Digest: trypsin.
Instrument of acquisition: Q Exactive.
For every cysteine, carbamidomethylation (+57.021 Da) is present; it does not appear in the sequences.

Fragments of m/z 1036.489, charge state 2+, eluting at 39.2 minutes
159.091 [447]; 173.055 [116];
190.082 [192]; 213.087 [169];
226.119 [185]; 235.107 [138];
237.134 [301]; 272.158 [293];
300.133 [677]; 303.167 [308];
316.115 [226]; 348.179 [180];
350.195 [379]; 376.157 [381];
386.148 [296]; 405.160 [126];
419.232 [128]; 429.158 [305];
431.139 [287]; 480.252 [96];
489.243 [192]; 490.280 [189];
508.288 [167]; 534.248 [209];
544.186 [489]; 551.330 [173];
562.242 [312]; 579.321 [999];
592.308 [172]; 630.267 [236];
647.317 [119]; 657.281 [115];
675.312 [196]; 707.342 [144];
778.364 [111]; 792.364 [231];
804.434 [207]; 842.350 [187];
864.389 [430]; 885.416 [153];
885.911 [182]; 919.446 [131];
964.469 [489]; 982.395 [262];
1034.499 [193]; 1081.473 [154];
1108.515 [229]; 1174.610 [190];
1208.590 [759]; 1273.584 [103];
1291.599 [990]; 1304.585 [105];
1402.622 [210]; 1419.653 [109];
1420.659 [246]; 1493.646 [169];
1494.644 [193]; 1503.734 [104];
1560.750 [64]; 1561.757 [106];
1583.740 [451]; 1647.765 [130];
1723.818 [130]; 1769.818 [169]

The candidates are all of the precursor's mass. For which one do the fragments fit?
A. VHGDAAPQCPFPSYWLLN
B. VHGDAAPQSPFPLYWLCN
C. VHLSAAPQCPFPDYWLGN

C: VHLSAAPQCPFPDYWLGN. How many b and y ions does each candidate match? 1 for A, 1 for B and 17 for C.

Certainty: 99%
Peaks accounted for: 190.08 y2; 303.17 y3; 489.24 y4; 864.39 y7; 1108.52 y9; 1493.65 y12; 237.13 b2; 508.29 b5; 579.32 b6; 804.43 b8; 964.47 b9; 1208.59 b11; 1420.66 b13; 1583.74 b14; 792.36 b14^2; 1769.82 b15; 885.42 b15^2; 173.06 y2-NH3; 490.28 b5-H2O; 551.33 a6; 386.15 PQC internal; 405.16 CPF internal; 630.27 PQCPF internal; 675.31 PDYWL internal; 159.09 immonium W; 885.91 b15^2+i; 1494.64 y12+i